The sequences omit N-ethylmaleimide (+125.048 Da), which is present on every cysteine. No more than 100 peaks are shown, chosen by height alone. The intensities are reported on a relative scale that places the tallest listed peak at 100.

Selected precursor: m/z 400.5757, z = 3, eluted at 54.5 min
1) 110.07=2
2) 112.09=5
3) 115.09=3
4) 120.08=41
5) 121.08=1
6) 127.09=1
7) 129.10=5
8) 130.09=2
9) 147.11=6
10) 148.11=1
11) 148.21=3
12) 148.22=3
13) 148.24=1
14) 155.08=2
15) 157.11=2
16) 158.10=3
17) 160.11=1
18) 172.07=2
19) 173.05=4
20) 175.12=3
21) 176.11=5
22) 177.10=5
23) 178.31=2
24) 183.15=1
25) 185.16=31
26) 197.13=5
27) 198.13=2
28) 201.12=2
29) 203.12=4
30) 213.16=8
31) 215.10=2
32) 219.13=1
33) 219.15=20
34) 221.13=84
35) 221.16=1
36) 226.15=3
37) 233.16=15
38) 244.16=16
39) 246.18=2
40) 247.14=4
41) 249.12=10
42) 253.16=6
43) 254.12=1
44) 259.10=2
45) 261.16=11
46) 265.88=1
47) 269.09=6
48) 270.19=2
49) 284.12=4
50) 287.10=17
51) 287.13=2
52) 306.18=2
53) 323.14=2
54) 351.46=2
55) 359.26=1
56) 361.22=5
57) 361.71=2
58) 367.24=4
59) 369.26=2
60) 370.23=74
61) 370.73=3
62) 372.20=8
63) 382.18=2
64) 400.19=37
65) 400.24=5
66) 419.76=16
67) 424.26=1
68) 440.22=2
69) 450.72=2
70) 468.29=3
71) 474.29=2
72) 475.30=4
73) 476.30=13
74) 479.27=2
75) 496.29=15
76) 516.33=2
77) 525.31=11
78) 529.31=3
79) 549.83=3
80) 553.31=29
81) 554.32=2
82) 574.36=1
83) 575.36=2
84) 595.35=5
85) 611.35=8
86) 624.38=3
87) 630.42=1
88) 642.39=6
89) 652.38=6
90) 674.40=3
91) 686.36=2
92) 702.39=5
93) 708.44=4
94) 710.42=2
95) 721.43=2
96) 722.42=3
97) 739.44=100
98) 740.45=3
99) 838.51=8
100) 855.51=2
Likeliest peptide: TFIVPLREPK
Reliability: firm
Competing matches: -
Error: -1.8 ppm
Bonds covered: 8 of 9
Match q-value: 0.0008
Source protein: Acyl-coenzyme A oxidase (FGENESH: predicted gene_11.7, A0A0K3CME7)
Fragment annotation: [(147.11, "y1"), (244.16, "y2"), (529.31, "y4"), (642.39, "y5"), (739.44, "y6"), (370.23, "y6++"), (838.51, "y7"), (419.76, "y7++"), (476.30, "y8++"), (549.83, "y9++"), (249.12, "b2"), (129.10, "y1-H2O"), (130.09, "y1-NH3"), (226.15, "y2-H2O"), (624.38, "y5-H2O"), (721.43, "y6-H2O"), (722.42, "y6-NH3"), (361.22, "y6-H2O++"), (361.71, "y6-NH3++"), (221.13, "a2"), (185.16, "IV-CO internal"), (197.13, "VP internal"), (213.16, "IV internal"), (233.16, "FI-CO internal"), (261.16, "FI internal"), (270.19, "LR internal"), (367.24, "PLR internal"), (496.29, "PLRE internal"), (112.09, "imm. R-NH3"), (120.08, "imm. F"), (121.08, "imm. F iso1"), (148.11, "y1 iso1"), (370.73, "y6++ iso1"), (740.45, "y6 iso1")]

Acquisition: Species listed for the study: Yarrowia lipolytica and Rhodotorula toruloides. The sample: strain: IFO0880; material: cells; method: label-free data-dependent acquisition, Orbitrap Fusion Lumos. The proteins had been digested by trypsin. Spectra were acquired by HCD fragmentation.